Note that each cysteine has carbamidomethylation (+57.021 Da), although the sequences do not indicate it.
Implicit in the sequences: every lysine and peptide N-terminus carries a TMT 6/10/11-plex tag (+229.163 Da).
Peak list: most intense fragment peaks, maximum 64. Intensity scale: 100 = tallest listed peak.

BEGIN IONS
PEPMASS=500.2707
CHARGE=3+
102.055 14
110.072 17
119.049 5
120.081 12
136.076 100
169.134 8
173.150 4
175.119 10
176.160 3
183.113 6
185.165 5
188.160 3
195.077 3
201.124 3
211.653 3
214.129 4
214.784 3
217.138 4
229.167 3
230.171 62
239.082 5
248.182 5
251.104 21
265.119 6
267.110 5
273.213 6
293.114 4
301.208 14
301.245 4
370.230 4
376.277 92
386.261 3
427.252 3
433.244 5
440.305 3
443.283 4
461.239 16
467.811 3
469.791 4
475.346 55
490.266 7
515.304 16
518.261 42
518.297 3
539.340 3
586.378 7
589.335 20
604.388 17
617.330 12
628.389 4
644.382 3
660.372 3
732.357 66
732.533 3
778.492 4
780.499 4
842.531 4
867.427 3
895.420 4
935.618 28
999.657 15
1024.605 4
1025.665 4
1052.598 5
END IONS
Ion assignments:
y1 376.277
y2 475.346
y3 604.388
b1 301.208
b2 461.239
b3 518.261
b4 617.330
b5 732.357
b6 895.420
y3-18 586.378
a1 273.213
a2 433.244
a3 490.266
a4 589.335
a6 867.427
int(YE-28) 265.119
int(YE) 293.114
immonium E 102.055
immonium Y 136.076
tag ion 230.171
Top hit: ACGVDYEVK (0.99)
PTMs: only the fixed ones; Precursor mass error: -0.0 ppm; Matched intensity: 68%; Bonds covered: 8 of 8; Protein: Beta-arrestin-1 (ARRB1, P49407); Protein positions: 139-147; Organism: Homo sapiens; Precursor neutral mass: 1497.790 Da

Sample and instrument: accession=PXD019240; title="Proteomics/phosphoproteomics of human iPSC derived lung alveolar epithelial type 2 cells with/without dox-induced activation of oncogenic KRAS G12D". Taxon: Homo sapiens. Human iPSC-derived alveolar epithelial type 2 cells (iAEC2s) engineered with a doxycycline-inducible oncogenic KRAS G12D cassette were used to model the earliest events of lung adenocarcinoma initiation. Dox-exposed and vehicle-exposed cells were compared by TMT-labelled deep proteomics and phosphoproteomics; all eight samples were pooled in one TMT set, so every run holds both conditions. The sample: strain: iPSC line with NKX2-1 GFP and SFTPC tdTomato reporters; material: iPSC-derived alveolar epithelial type 2 cells; genotype: doxycycline-inducible KRAS G12D in AAVS1; extract: whole proteome; tmt mix: doxycycline vs vehicle. The protein sample was treated with trypsin for digestion. Recorded on Q Exactive HF-X. Fragments with a clear isotope pattern were recalculated as singly charged ions.